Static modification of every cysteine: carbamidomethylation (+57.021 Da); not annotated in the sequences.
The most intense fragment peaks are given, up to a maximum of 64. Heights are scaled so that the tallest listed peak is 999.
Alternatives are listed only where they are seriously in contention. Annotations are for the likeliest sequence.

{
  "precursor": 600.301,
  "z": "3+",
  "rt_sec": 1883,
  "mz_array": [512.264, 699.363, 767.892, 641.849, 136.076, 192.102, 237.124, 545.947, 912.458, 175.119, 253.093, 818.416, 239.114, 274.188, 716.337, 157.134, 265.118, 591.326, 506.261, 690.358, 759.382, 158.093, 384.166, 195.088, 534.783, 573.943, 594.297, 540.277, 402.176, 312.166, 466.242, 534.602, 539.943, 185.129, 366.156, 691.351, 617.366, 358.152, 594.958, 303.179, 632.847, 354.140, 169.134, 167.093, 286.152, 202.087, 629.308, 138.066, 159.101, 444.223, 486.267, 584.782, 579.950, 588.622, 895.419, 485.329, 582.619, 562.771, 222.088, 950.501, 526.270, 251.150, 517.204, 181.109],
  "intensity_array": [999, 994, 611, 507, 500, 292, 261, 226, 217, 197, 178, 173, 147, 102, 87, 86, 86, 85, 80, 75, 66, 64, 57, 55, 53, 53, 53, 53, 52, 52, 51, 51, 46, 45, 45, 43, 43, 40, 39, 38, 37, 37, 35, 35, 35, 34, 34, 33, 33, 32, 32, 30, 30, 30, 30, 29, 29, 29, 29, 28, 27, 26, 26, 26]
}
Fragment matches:
ion	m/z
y1 +R	175.12
y3 +GA	303.18
y4 +Y	466.24
y5 +Y	629.31
y6 +S	716.34
y8 +PV	912.46
y9++ +R	534.78
y10++ +I	591.33
y11++ +T	641.85
y12++ +D	699.36
y13++ +H	767.89
y13+++	512.26
y14++ +T	818.42
y14+++	545.95
b2 +YT	265.12
b3 +H	402.18
b4 +D	517.20
b7++ +TIR	444.22
y1-NH3	158.09
y3-NH3	286.15
y9-NH3++	526.27
y11-H2O++	632.85
y12-H2O++	690.36
y13-NH3++	759.38
b3-H2O	384.17
a2	237.12
p-H2O+++	594.30
TH internal	239.11
HD internal	253.09
THD internal	354.14
DTIR internal	486.27
Y immonium	136.08
ID: YTHDTIRPVSYYGAR, probability 99%
Mods: none | Calculated mass: 1797.8798 Da | Bonds covered: 12 of 14 | Protein match: Aconitase (Pden_4567, A1BAT6) | Location: 732-746 | Protein's organism: Paracoccus denitrificans | Neutral mass: 1797.881 Da | Order taken from the database: P8-V9, G13-A14

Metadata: The biological source of the sample is Paracoccus denitrificans PD1222. The sample: strain: PD1222; material: cells; time: mid-exponential phase; extract: SDS lysate, tryptic peptides (SP3). Digest: trypsin. The instrument was Q Exactive.